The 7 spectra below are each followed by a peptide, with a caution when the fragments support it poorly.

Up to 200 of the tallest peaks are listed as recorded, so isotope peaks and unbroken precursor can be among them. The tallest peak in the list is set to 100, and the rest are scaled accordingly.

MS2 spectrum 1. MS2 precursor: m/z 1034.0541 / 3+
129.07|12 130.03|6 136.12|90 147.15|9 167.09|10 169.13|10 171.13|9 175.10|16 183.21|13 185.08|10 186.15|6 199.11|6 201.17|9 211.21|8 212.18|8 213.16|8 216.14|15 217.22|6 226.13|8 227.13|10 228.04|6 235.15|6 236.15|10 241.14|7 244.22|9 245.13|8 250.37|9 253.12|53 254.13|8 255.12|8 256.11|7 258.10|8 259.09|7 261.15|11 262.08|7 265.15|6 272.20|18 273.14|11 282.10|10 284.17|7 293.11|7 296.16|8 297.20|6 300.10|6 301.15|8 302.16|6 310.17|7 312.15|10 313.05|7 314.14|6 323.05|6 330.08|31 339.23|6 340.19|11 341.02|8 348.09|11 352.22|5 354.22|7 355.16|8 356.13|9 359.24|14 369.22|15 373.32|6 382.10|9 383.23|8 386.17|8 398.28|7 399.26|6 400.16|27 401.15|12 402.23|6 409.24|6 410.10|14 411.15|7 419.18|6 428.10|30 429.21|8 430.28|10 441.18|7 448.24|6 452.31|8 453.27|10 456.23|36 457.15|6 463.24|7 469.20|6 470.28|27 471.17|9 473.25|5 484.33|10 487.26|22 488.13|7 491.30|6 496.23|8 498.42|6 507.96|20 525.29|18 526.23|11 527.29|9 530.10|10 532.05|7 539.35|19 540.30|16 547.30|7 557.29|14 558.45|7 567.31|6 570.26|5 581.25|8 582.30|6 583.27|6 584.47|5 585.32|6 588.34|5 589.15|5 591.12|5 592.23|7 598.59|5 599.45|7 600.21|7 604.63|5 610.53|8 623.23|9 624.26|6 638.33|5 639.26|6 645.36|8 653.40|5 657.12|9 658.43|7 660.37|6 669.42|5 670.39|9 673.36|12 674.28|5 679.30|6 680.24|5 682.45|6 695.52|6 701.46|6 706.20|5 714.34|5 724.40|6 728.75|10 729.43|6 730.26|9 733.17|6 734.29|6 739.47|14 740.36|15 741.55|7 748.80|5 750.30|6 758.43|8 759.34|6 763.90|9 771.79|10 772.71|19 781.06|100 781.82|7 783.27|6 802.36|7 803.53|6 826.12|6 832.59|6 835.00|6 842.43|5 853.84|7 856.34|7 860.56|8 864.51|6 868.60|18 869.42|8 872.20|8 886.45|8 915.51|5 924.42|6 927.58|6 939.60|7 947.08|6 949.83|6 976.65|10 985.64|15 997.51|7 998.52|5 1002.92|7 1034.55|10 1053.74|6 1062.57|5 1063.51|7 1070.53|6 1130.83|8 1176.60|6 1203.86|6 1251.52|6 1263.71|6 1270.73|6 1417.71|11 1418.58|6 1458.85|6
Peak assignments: none
Candidate sequences: unknown

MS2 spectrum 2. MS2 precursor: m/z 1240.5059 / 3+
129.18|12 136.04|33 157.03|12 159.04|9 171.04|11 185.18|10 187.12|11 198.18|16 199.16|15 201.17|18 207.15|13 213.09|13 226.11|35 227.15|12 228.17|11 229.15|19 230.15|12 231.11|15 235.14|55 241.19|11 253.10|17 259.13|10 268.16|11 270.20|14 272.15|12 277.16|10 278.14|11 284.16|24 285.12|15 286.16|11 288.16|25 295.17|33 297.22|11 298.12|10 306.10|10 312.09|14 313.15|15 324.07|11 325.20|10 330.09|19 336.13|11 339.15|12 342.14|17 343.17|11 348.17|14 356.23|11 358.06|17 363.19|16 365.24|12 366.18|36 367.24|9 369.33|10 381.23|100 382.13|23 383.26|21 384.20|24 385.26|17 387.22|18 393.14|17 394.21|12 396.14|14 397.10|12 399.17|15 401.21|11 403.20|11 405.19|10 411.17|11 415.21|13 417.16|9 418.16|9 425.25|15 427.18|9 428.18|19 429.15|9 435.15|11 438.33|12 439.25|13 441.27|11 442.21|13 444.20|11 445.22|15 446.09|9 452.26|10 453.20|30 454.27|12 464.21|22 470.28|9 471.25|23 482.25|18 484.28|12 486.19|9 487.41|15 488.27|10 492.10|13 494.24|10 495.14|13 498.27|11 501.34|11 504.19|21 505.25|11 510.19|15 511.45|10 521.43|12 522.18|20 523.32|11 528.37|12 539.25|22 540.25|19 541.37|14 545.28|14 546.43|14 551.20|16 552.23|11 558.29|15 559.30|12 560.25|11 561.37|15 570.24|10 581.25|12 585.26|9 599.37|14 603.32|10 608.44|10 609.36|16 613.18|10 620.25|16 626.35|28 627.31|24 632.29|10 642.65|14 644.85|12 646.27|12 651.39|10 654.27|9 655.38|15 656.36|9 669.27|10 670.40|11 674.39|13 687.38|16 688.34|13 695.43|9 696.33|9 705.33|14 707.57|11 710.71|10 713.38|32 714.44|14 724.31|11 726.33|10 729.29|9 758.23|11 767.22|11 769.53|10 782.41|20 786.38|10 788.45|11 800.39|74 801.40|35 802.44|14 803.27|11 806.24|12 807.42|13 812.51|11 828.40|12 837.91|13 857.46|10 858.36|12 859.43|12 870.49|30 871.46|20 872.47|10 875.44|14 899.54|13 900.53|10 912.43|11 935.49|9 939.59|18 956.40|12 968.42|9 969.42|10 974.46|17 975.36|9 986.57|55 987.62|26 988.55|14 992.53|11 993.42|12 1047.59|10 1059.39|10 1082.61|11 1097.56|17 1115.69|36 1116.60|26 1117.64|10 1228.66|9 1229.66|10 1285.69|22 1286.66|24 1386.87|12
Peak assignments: none
Candidate sequences: unassigned

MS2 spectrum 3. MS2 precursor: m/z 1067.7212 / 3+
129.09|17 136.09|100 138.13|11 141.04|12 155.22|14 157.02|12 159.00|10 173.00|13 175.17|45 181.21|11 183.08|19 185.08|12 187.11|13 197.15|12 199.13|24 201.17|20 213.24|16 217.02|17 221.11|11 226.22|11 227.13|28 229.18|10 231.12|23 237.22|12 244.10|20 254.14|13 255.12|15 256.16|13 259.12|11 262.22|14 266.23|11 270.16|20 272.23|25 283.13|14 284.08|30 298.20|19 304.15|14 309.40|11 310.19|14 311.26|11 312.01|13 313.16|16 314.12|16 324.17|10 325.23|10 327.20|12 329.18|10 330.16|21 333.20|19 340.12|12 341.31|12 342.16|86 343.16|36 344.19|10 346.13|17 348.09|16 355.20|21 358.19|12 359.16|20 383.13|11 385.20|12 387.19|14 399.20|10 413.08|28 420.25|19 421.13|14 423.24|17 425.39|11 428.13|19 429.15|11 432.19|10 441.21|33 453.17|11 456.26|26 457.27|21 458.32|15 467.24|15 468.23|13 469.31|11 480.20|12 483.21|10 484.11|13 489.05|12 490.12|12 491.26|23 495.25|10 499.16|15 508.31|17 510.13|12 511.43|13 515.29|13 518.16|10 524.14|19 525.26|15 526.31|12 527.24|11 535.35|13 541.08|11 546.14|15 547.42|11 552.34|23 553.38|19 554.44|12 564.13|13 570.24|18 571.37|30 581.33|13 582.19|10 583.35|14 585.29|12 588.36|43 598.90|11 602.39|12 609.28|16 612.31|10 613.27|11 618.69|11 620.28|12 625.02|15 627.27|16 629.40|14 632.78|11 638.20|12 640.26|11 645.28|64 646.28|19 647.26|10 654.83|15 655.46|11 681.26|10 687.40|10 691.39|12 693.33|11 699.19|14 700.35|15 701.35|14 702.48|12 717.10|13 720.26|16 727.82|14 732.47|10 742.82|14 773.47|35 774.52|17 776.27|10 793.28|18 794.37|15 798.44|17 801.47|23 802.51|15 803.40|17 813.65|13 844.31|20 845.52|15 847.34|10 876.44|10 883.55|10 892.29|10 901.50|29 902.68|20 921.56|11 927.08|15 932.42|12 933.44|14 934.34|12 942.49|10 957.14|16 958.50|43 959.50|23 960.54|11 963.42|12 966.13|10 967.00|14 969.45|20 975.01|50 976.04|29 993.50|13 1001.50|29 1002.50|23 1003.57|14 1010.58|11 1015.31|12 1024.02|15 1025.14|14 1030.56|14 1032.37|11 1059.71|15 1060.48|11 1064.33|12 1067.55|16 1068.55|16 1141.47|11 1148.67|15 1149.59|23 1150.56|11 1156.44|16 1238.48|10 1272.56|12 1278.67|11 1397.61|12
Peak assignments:
y1 175.17
y2 262.22
y3 333.20
y4 420.25
y5 491.26
y6 588.36
y7 645.28
y8 773.47
y10 901.50
y11 958.50
b2 259.12
b24++ 1278.67
y6-NH3 571.37
b4-H2O 467.24
a2 231.12
y7 isotope 646.28
y8 isotope 774.52
y10 isotope 902.68
y11 isotope 959.50
Candidate sequences:
#1 EEPEDVGMAPGEAS[Phospho]QGS[Phospho]DS[Phospho]EGGAQGPASASR at M+1: very high, 99%
Explained intensity: 15%
Cleavages seen: 11 of 30
Source protein: (E3-independent) E2 ubiquitin-conjugating enzyme UBE2O (Ube2o, Q6ZPJ3)

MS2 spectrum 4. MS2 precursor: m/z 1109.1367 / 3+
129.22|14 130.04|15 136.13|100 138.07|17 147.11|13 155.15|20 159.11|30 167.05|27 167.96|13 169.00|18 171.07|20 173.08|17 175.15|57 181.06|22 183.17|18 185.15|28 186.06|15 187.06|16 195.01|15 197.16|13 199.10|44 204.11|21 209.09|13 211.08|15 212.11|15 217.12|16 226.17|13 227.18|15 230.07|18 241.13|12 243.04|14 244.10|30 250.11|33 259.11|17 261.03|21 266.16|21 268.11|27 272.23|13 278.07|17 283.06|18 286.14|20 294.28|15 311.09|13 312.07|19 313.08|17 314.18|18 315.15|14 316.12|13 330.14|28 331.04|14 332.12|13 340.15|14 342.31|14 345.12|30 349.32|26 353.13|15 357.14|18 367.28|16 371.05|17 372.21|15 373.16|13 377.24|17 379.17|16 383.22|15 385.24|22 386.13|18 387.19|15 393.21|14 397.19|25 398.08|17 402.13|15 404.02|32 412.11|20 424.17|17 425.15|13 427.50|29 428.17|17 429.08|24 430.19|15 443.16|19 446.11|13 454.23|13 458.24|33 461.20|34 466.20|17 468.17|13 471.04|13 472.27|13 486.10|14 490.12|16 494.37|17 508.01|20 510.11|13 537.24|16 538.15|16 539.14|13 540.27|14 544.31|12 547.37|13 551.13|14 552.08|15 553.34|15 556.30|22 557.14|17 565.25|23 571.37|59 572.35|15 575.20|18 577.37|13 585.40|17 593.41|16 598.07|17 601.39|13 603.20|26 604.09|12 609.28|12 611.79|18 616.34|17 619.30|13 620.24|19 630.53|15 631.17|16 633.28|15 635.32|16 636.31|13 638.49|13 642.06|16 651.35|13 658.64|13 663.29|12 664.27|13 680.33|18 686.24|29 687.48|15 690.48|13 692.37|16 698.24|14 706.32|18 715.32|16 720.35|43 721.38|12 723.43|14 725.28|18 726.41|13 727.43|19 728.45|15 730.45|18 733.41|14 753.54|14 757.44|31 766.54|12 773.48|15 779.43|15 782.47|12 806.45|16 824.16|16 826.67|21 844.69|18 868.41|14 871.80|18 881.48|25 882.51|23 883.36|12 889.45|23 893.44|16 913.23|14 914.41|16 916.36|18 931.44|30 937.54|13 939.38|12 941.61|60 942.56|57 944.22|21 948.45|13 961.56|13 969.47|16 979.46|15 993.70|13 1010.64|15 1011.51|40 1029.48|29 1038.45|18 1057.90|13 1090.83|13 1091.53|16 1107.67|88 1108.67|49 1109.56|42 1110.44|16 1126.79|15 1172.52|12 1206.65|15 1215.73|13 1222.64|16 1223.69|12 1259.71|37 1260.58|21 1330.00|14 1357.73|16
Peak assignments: none
Candidate sequences: unidentified

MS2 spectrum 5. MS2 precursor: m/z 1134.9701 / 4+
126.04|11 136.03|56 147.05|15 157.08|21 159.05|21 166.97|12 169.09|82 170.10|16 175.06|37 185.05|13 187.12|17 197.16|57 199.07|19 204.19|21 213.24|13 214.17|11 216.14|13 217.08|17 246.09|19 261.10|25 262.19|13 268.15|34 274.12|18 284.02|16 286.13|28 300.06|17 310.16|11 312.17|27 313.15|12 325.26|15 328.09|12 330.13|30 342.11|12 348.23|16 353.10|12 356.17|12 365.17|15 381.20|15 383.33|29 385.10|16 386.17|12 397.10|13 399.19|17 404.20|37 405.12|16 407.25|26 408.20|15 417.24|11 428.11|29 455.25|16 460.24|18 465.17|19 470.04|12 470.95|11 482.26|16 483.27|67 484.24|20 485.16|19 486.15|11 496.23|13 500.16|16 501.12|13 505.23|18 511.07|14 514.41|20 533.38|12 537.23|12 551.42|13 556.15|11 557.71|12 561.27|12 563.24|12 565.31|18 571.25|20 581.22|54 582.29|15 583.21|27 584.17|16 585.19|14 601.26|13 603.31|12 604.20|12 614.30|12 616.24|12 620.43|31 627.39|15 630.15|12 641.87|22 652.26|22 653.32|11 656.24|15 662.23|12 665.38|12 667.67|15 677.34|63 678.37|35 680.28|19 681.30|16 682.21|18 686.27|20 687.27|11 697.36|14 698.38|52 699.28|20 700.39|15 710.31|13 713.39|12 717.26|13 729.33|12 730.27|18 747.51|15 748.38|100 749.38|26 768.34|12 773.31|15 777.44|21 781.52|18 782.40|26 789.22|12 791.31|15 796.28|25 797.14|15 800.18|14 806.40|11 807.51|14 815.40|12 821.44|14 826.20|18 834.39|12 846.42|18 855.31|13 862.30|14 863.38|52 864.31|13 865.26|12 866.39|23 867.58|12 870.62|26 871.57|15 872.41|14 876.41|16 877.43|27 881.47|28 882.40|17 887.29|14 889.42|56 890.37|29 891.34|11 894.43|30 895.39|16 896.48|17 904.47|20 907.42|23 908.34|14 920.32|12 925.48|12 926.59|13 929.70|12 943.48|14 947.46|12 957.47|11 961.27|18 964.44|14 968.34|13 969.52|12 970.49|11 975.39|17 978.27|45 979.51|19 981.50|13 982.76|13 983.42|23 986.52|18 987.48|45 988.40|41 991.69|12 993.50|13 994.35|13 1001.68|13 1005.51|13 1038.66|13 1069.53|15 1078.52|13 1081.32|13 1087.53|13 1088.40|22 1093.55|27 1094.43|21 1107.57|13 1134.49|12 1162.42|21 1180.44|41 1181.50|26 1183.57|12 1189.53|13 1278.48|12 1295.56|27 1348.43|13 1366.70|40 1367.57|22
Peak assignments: none
Candidate sequences: no confident match

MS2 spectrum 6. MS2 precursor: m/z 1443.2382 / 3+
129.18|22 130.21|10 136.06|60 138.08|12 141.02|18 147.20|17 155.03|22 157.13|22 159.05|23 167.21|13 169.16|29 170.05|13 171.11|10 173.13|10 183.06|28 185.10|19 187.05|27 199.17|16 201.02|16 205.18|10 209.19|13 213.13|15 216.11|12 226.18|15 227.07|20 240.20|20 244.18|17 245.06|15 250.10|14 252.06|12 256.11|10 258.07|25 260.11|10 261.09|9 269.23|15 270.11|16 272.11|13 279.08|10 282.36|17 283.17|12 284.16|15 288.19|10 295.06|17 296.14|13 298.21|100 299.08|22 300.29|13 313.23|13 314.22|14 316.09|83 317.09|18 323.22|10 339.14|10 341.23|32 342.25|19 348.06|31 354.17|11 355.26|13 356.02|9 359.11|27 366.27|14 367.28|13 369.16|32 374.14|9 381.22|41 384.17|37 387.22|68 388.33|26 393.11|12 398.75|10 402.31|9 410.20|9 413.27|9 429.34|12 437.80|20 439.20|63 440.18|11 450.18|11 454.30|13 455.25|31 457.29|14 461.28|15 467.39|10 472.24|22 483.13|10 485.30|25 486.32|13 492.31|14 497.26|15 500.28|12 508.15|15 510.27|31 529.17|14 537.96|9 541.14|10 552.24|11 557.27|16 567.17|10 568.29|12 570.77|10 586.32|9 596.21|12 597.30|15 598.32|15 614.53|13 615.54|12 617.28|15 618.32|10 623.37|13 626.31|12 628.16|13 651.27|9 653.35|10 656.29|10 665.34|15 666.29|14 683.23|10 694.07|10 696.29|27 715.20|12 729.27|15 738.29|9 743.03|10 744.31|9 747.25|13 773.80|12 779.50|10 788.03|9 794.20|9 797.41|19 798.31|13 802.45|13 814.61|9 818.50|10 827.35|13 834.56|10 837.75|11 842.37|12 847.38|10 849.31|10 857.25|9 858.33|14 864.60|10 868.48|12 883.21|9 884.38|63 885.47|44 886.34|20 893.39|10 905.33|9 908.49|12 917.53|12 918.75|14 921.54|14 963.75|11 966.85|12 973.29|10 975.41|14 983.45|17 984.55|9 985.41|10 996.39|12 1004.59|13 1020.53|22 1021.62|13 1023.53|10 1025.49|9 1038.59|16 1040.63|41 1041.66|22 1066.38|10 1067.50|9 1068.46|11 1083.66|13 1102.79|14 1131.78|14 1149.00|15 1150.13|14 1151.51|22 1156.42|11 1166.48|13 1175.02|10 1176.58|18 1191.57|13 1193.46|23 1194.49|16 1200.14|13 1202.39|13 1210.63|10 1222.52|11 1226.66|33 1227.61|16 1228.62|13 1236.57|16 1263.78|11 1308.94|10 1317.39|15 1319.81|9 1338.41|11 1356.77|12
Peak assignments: none
Candidate sequences: unassigned

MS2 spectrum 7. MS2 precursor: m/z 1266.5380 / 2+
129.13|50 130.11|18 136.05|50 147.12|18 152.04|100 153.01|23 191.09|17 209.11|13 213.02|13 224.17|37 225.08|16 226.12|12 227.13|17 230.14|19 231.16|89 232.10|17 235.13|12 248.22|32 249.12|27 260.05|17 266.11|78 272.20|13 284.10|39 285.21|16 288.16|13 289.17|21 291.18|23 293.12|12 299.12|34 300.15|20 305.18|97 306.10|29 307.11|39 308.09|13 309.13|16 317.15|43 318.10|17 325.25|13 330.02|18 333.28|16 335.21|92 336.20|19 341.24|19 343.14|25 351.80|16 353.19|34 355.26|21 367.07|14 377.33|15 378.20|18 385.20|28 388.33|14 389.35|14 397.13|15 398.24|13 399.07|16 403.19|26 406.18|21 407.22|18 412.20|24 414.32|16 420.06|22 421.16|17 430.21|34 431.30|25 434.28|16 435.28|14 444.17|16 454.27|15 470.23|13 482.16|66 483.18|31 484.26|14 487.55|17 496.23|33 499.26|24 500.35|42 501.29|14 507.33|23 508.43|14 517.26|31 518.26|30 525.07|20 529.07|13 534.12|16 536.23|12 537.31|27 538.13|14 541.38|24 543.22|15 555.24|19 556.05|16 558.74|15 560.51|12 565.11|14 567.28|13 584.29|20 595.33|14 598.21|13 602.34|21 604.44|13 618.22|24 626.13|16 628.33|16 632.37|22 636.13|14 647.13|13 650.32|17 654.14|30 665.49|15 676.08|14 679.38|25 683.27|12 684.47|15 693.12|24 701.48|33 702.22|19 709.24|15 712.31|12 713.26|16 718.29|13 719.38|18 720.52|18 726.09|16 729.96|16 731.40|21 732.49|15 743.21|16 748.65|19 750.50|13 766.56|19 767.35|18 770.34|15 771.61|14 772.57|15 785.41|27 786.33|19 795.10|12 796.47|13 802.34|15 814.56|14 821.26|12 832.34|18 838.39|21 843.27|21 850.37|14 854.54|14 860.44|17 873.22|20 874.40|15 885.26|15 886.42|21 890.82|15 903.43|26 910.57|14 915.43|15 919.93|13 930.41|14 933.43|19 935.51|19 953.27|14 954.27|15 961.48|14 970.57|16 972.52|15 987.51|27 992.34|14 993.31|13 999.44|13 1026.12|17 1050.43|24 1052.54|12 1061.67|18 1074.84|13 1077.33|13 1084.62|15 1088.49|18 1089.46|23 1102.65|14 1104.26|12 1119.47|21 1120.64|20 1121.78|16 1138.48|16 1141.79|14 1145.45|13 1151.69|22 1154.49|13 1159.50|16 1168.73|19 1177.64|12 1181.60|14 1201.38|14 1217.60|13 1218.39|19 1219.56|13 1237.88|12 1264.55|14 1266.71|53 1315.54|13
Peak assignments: none
Candidate sequences: not identified

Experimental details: Organism of origin: Mus musculus. These spectra were measured on Orbitrap Fusion Lumos. Low-resolution MS/MS; allow 0.5 m/z on fragment masses.